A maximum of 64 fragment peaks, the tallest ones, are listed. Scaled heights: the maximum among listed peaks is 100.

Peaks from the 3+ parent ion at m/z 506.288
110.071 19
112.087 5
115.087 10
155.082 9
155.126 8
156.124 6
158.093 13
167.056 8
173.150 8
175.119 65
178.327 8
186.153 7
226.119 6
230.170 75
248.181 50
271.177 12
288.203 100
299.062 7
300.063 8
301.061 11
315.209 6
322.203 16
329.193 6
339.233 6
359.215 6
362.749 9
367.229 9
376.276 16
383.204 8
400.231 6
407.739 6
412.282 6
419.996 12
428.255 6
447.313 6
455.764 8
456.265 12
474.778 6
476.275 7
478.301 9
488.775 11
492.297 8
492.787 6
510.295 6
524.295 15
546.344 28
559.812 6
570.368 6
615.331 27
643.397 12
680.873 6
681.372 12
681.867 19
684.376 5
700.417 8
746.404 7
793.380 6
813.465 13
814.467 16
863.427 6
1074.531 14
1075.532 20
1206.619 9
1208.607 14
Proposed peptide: [TMT6plex]-HK[TMT6plex]VC[Carbamidomethyl]MDLR
Probability: 0.99
Modified residues: a TMT 6/10/11-plex tag on the N-terminus, a TMT 6/10/11-plex tag on K2 and carbamidomethylation on C4; Chemical formula: C59[13C]8H115N17[15N]2O16S2; Monoisotopic mass: 1515.8420 Da; Share of listed intensity explained: 40%; Bonds covered: 6 of 7; From protein: Troponin I, fast skeletal muscle (TNNI2, P48788); Species: Homo sapiens; Neutral mass: 1515.842 Da; Order not fixed by the main ion series: M5-D6
Annotation:
mz,ion
175.12,y1
288.20,y2
367.23,b1
362.75,b2++
412.28,b3++
492.30,b4++
615.33,b6++
158.09,y1-NH3
271.18,y2-NH3
339.23,a1
110.07,imm(H)
112.09,imm(R-NH3)
230.17,tag ion

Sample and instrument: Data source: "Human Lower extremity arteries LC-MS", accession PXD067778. Source organism: Homo sapiens. Sample details: material: lower extremity artery. The protease used was trypsin. Fragment spectra were generated by HCD and measured on TripleTOF 5600.